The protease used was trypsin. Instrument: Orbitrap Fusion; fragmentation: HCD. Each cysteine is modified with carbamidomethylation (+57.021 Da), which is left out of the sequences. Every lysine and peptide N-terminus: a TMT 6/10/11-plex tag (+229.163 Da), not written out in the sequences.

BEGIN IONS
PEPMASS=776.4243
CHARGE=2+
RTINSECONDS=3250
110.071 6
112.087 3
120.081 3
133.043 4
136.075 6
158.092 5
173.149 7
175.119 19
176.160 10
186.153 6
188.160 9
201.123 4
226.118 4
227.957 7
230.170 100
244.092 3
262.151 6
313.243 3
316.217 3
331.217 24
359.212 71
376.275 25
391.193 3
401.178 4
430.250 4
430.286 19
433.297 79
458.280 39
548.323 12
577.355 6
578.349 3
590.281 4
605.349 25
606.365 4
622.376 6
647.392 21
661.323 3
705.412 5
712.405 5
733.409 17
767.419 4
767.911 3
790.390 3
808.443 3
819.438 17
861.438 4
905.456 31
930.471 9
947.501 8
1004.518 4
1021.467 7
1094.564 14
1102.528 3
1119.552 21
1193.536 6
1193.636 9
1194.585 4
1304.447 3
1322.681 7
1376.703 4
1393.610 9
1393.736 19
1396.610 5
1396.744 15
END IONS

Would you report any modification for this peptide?
None.

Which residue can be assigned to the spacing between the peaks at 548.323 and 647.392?
Measured gap 99.069 versus residue mass 99.068: a match to valine (V).

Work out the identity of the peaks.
{"imm F": 120.081, "whole tag": 230.170, "a1+": 331.217, "b1+": 359.212, "y1+": 376.275, "a2+": 430.286, "y2+": 433.297, "b2+": 458.280, "y3+": 548.323, "a3+": 577.355, "b3+": 605.349, "y4+": 647.392, "a4+": 705.412, "b4+": 733.409, "precursor-H2O++": 767.419, "precursor-NH3++": 767.911, "y6+": 819.438, "b6+": 905.456, "y7-NH3+": 930.471, "y7+": 947.501, "b7+": 1004.518, "y8+": 1094.564, "b8-NH3+": 1102.528, "b8+": 1119.552, "y9+": 1193.636}

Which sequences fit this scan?
EVFQGDVDGK [confident, 99%]

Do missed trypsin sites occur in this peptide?
None were missed.

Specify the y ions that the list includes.
y1, y2, y3, y4, y6, y7, y8 and y9.

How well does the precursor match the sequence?
Referenced to the computed m/z of 776.4246, the error is -0.4 ppm.